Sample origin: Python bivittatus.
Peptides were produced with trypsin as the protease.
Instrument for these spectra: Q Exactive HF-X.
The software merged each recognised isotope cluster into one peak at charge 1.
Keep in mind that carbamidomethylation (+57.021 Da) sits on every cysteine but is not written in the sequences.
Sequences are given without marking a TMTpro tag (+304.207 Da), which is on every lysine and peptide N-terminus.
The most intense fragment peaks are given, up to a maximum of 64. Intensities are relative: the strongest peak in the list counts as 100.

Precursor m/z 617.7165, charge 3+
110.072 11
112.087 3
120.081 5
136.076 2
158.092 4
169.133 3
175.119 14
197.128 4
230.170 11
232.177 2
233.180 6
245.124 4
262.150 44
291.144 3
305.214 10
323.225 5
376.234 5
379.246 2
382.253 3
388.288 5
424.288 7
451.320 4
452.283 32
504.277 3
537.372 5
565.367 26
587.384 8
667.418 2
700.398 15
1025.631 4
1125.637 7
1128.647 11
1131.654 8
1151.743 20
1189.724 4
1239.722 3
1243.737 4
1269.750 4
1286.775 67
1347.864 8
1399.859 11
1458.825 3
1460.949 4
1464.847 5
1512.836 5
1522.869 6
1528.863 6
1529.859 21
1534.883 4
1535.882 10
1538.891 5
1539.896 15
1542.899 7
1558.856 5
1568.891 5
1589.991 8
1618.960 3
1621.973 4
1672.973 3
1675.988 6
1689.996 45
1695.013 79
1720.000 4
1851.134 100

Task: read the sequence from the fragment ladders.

Charge 3+ and m/z 617.7165 put the neutral mass of the precursor at 1850.128 Da.

From the C-terminus, the y series, with water plus one proton (19.018) as its origin:
y1 175.119: +156.101 = R
y2 262.150: +87.031 = S
y4 504.277: +242.127 = tentatively E + L/I, order unknown
y6 700.398: +196.121 = tentatively P + V, order unknown
y8 1189.724: +489.326 = tentatively G + K(+304.21), order unknown
y9 1286.775: +97.051 = P
y10 1399.859: +113.084 = L/I
From the final y ion to the whole peptide (MH+): 451.28 = F with the terminal +304.21

The b-ion series, read from the N-terminus, with a start of 1.007 (one proton):
b1 452.283: +451.276 = F with the terminal +304.21
b2 565.367: +113.084 = L/I
b? 1151.743: +586.376 = a stretch that the mass alone does not identify
b? 1347.864: +196.121 = tentatively P + V, order unknown
b? 1460.949: +113.085 = L/I
b? 1589.991: +129.042 = E
Delta mass, final b ion to full peptide (MH+ minus water): 243.13 = tentatively R + S, order unknown

Together the steps give FLP{489.326}{196.121}LESR, with each open stretch written as its mass. Any L could be I.

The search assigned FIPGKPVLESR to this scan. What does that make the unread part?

489.326 Da is GK(+304.21), whose residues add up to 489.324.
196.121 Da is PV, whose residues add up to 196.121.
Whole peptide: calculated 1850.127 Da, measured 1850.128.

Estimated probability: 99%
Annotated peaks: 112.087 R-NH3 immonium, 120.081 F immonium, 158.092 y1-NH3+, 175.119 y1+, 245.124 y2-NH3+, 262.150 y2+, 305.214 cleaved tag, 424.288 a1+, 452.283 b1+, 504.277 y4+, 537.372 a2+, 565.367 b2+, 587.384 PGK internal, 700.398 y6+, 1151.743 b5+, 1189.724 y8+, 1269.750 y9-NH3+, 1286.775 y9+, 1347.864 b7+, 1399.859 y10+, 1460.949 b8+, 1589.991 b9+, 1851.134 precursor+